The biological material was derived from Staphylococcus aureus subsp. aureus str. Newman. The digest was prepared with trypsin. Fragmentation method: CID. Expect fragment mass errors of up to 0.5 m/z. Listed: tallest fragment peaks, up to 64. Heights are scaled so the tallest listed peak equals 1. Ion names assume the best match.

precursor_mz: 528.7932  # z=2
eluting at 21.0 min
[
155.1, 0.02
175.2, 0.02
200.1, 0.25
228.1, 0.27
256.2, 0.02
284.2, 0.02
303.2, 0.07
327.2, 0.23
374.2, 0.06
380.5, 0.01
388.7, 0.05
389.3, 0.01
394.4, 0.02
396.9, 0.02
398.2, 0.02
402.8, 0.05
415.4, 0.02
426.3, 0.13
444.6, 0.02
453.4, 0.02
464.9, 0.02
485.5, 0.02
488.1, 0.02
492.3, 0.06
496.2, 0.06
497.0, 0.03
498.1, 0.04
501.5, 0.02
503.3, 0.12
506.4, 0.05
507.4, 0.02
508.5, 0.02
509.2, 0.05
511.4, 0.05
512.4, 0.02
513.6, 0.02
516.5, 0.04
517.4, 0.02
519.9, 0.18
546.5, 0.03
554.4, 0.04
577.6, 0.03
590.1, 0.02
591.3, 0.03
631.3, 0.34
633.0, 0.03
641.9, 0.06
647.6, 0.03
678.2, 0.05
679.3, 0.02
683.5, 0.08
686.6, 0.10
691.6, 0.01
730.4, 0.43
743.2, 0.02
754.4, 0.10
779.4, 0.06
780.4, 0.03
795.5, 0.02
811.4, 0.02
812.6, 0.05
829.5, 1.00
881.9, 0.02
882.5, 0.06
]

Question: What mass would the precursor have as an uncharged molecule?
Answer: Subtract 1.00728 from the m/z and multiply the result by 2: 1055.572 Da.

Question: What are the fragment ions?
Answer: 175.2 = y(1) | 200.1 = a(2) | 228.1 = b(2) | 303.2 = y(2) | 327.2 = b(3) | 374.2 = y(3) | 426.3 = b(4) | 503.3 = y(4) | 519.9 = p-18(2+) | 554.4 = b(5) | 631.3 = y(5) | 683.5 = b(6) | 730.4 = y(6) | 754.4 = b(7) | 829.5 = y(7) | 882.5 = b(8)

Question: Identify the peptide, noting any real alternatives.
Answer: [Carbamidomethyl]-AVVVQEAQR
Estimated probability: 85%

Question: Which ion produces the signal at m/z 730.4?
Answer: Assignment for m/z 730.4: y(6), i.e. the last 6 residues (VQEAQR), charge 1+.

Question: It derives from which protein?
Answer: Pyruvate dehydrogenase E1 component subunit beta (pdhB, P0A0A3), residues 257 to 265; the same sequence is also encoded elsewhere (other genes: 2).